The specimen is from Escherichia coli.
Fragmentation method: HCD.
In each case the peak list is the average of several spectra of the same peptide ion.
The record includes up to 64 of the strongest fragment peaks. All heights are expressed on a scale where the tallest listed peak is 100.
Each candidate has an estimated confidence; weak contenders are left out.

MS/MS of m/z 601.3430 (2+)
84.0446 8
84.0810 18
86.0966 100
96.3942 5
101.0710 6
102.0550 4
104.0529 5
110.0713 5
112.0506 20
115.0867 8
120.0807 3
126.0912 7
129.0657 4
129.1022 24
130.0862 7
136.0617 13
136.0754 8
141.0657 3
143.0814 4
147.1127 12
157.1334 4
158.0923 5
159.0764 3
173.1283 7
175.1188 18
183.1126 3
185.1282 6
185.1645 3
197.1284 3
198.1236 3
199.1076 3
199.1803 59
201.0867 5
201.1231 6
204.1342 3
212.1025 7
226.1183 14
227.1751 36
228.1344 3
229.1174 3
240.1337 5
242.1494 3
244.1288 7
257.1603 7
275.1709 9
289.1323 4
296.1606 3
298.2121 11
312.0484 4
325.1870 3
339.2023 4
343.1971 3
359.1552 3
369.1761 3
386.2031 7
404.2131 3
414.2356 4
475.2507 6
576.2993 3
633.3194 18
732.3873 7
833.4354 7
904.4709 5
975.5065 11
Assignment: LLAATVGTAEQK (prob. 99%)
Modifications: none | Cleavages seen: 10 of 11 | Protein's organism: Escherichia coli | Order not shown by the fragments: none
Identified fragments:
84.0446 8 imm(E-H2O)
84.0810 18 imm(K-NH3)
86.0966 100 imm(L/I)
96.3942 5 unassigned
101.0710 6 imm(Q)
102.0550 4 imm(E)
104.0529 5 unassigned
110.0713 5 unassigned
112.0506 20 unassigned
115.0867 8 internal-AA-CO
120.0807 3 unassigned
126.0912 7 unassigned
129.0657 4 unassigned
129.1022 24 y1-H2O
130.0862 7 y1-NH3
136.0617 13 unassigned
136.0754 8 unassigned
141.0657 3 internal-GT-H2O
143.0814 4 internal-AA
147.1127 12 y1
157.1334 4 internal-LA-CO
158.0923 5 unassigned
159.0764 3 internal-GT
173.1283 7 internal-TV-CO
175.1188 18 unassigned
183.1126 3 internal-TV-H2O
185.1282 6 internal-LA
185.1645 3 unassigned
197.1284 3 unassigned
198.1236 3 unassigned
199.1076 3 unassigned
199.1803 59 a2
201.0867 5 internal-AE
201.1231 6 internal-TV
204.1342 3 unassigned
212.1025 7 unassigned
226.1183 14 internal-AAT-H2O
227.1751 36 b2
228.1344 3 unassigned
229.1174 3 unassigned
240.1337 5 unassigned
242.1494 3 unassigned
244.1288 7 internal-AAT
257.1603 7 y2-H2O
275.1709 9 y2
289.1323 4 unassigned
296.1606 3 unassigned
298.2121 11 b3
312.0484 4 unassigned
325.1870 3 unassigned
339.2023 4 unassigned
343.1971 3 internal-AATV
359.1552 3 internal-GTAE
369.1761 3 unassigned
386.2031 7 y3-H2O
404.2131 3 y3
414.2356 4 unassigned
475.2507 6 y4
576.2993 3 y5
633.3194 18 y6
732.3873 7 y7
833.4354 7 y8
904.4709 5 y9
975.5065 11 y10